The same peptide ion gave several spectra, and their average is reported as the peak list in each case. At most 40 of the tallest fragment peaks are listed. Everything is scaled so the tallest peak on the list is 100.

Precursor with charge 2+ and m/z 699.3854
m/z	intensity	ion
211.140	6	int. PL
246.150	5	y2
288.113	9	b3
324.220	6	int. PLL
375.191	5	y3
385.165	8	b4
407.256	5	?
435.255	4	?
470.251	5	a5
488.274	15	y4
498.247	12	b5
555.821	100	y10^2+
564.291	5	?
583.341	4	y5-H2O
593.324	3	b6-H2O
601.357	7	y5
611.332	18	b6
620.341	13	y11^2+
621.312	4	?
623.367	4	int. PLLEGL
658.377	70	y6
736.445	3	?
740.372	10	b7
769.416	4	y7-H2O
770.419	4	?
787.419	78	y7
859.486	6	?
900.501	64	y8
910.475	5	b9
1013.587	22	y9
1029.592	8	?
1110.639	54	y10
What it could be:
1) SAEPLLEGLLEAR (0.99)
Mods: none
Chemical formula: C61H104N16O21
Monoisotopic mass: 1396.7562 Da
Share of listed intensity explained: 93%

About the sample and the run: Sample origin: Zea mays. Fragmentation mode: CID.